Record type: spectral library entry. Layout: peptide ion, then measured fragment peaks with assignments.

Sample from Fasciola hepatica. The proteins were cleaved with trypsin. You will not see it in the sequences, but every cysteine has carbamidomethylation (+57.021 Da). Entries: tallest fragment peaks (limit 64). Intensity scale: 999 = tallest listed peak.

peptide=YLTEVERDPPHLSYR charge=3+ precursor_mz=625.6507
{136.076, 130} [Imm-Y];
{229.111, 27};
{233.169, 24};
{235.118, 27} [internal PH];
{249.161, 318} [a2];
{251.153, 24} [internal HL];
{277.147, 60};
{334.178, 24};
{338.184, 109} [y2];
{378.204, 27} [b3];
{425.214, 85} [y3];
{435.719, 31};
{500.241, 27};
{520.275, 24};
{538.286, 96};
{538.308, 82} [y4];
{615.316, 37};
{619.996, 24};
{623.703, 37};
{628.282, 24};
{629.291, 34};
{658.332, 35} [y5-NH3];
{675.343, 113};
{675.368, 61} [y5];
{684.840, 31};
{684.870, 31};
{685.354, 31};
{730.315, 100};
{730.341, 121};
{730.366, 48};
{749.353, 27};
{772.385, 24};
{772.405, 64};
{772.415, 108} [y6];
{772.446, 27};
{791.382, 40} [y13-NH3 2+];
{800.416, 140};
{843.415, 44};
{843.439, 34};
{852.437, 54} [y7-NH3];
{856.441, 99} [y14 2+];
{856.917, 25};
{869.440, 276};
{869.456, 787} [y7];
{869.478, 192};
{874.375, 27};
{925.399, 38};
{935.492, 29};
{984.503, 29} [y8];
{988.447, 27};
{988.493, 34} [b8-H2O];
{990.422, 28};
{1003.311, 25};
{1006.440, 162};
{1006.487, 999} [b8];
{1006.534, 118};
{1008.515, 25};
{1103.528, 24} [b9];
{1140.582, 39} [y9];
{1269.647, 72} [y10];
{1497.749, 157} [y12];
{1598.783, 851} [y13];
{1712.905, 72};
{1856.916, 122}
Confidence: near certain, 99%

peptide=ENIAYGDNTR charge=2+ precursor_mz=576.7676
{136.075, 42} [Imm-Y];
{147.080, 24};
{175.068, 36};
{175.120, 30} [y1];
{207.111, 31};
{216.100, 36} [a2];
{226.083, 145} [b2-H2O];
{227.067, 42} [b2-NH3];
{244.091, 401} [b2];
{248.157, 27};
{276.165, 36} [y2];
{294.146, 91};
{299.176, 30};
{311.170, 154};
{311.181, 77};
{312.166, 33};
{339.152, 97};
{339.170, 345} [b3-H2O];
{357.162, 65};
{357.177, 169} [b3];
{357.196, 54};
{365.185, 42};
{382.211, 48};
{383.187, 35};
{390.207, 168} [y3];
{410.187, 59};
{410.204, 291} [b4-H2O];
{411.181, 85} [b4-NH3];
{428.209, 101} [b4];
{428.233, 48};
{505.222, 30};
{505.243, 77} [y4];
{520.236, 25};
{545.264, 30};
{558.761, 30};
{562.259, 951} [y5];
{563.241, 61};
{573.268, 125} [b5-H2O];
{574.238, 26} [b5-NH3];
{591.268, 72} [b5];
{708.298, 59} [y6-NH3];
{725.295, 127};
{725.320, 951} [y6];
{725.329, 33};
{725.350, 206};
{725.380, 36};
{776.840, 24};
{777.354, 130};
{777.831, 42};
{777.866, 30};
{779.322, 24} [y7-NH3];
{796.352, 999} [y7];
{796.378, 303};
{797.316, 30};
{811.859, 36};
{820.854, 36};
{820.898, 30};
{909.435, 306} [y8];
{909.454, 31};
{909.486, 48};
{1034.444, 43};
{1135.486, 44};
{1152.524, 172} [prec];
{1152.568, 168}
Confidence: near certain, 99%

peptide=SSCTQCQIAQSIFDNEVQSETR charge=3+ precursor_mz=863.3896
{175.119, 126} [y1];
{276.171, 150} [y2];
{289.099, 181};
{405.202, 167} [y3];
{436.158, 127};
{489.242, 142};
{492.222, 182};
{492.247, 569} [y4];
{546.184, 119};
{564.210, 333} [b5];
{603.268, 103} [y5-NH3];
{612.770, 101} [y10 2+];
{617.265, 175};
{620.281, 285};
{620.295, 403} [y5];
{620.315, 450};
{625.753, 119};
{634.761, 181};
{670.310, 174};
{671.263, 112};
{682.287, 181};
{701.312, 119};
{706.314, 150};
{710.211, 103};
{719.366, 999} [y6];
{719.400, 222};
{729.341, 108};
{847.411, 222};
{848.417, 412} [y7];
{852.285, 269} [b7];
{857.718, 150} [prec-NH3 3+];
{861.401, 104};
{905.421, 101};
{948.371, 101} [b8-NH3];
{952.358, 363};
{962.456, 253} [y8];
{963.438, 175};
{965.365, 523} [b8];
{984.944, 103};
{994.492, 379};
{1036.421, 450} [b9];
{1060.462, 150} [y9-NH3];
{1077.476, 372} [y9];
{1077.522, 253};
{1078.507, 125};
{1091.512, 119};
{1108.527, 539};
{1108.581, 388};
{1147.487, 165};
{1207.541, 357} [y20 2+];
{1207.616, 293};
{1224.537, 834} [y10];
{1224.568, 570};
{1225.604, 157};
{1233.522, 157} [b11-H2O];
{1234.504, 205} [b11-NH3];
{1250.451, 181};
{1251.507, 291} [b11];
{1328.579, 119};
{1337.630, 252} [y11];
{1346.594, 221} [b12-H2O];
{1364.551, 155};
{1424.679, 405} [y12];
{1623.750, 134} [y14]
Confidence: very likely, 90%

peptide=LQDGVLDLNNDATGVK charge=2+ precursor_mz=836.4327
{131.118, 56};
{147.113, 44} [y1];
{225.125, 63} [b2-NH3];
{227.175, 41};
{242.141, 64};
{242.155, 121} [b2];
{272.127, 120} [internal DGV];
{303.201, 48} [y3];
{355.164, 64};
{357.175, 126} [b3];
{383.151, 48};
{385.212, 69} [internal DGVL];
{400.178, 70};
{404.257, 45} [y4];
{414.193, 71} [b4];
{475.288, 59} [y5];
{485.269, 122} [a5];
{496.244, 86} [b5-NH3];
{498.299, 43};
{513.253, 80};
{513.270, 108} [b5];
{590.316, 55} [y6];
{610.281, 40};
{626.347, 100} [b6];
{704.363, 44} [y7];
{741.374, 47} [b7];
{741.400, 43};
{762.368, 60};
{801.369, 55} [y8-NH3];
{818.362, 76};
{818.397, 142} [y8];
{818.415, 145};
{827.429, 95} [prec-H2O 2+];
{854.451, 48} [b8];
{931.448, 86};
{931.492, 218} [y9];
{932.519, 39};
{1046.449, 39};
{1046.485, 171};
{1046.520, 504} [y10];
{1046.564, 50};
{1047.475, 39};
{1142.572, 43} [y11-NH3];
{1159.573, 430};
{1159.601, 446} [y11];
{1159.637, 98};
{1258.626, 60};
{1258.708, 40};
{1259.555, 85};
{1259.599, 50};
{1315.647, 45};
{1315.677, 66} [y13];
{1315.710, 130};
{1346.594, 38};
{1346.661, 38};
{1430.638, 41};
{1430.708, 420} [y14];
{1430.752, 136};
{1431.672, 69};
{1540.762, 51} [y15-H2O];
{1558.781, 44} [y15];
{1671.420, 61};
{1671.854, 999} [prec];
{1672.927, 48}
Confidence: near certain, 99%

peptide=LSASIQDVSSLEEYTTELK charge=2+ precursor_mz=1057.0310
{175.128, 131};
{245.102, 131};
{254.149, 197} [b3-H2O];
{272.158, 131} [b3];
{322.182, 131};
{329.193, 131};
{331.199, 131};
{334.194, 133};
{341.188, 263} [b4-H2O];
{387.250, 131};
{454.266, 131} [b5-H2O];
{458.237, 131};
{487.247, 197};
{503.240, 131};
{582.311, 198};
{585.273, 133};
{591.339, 329} [y5];
{596.289, 131};
{602.323, 131};
{603.287, 131};
{614.338, 131};
{648.296, 131};
{686.222, 131};
{705.331, 131};
{715.335, 131};
{754.412, 197} [y6];
{791.065, 131};
{849.355, 149};
{865.444, 133} [y7-H2O];
{883.437, 264} [y7];
{884.456, 73};
{903.309, 149};
{906.449, 131};
{954.314, 131};
{1012.482, 535} [y8];
{1025.016, 263};
{1106.458, 131};
{1113.479, 131};
{1125.551, 131} [y9];
{1166.094, 131};
{1212.602, 592} [y10];
{1299.627, 999} [y11];
{1299.662, 478};
{1300.587, 198};
{1300.690, 215};
{1316.690, 131};
{1398.687, 131} [y12];
{1399.712, 263};
{1464.718, 131};
{1464.726, 264};
{1513.752, 298} [y13];
{1514.676, 131};
{1607.749, 131};
{1624.760, 396} [y14-NH3];
{1641.780, 460} [y14];
{1641.891, 133};
{1642.808, 280};
{1754.898, 264} [y15]
Confidence: near certain, 99%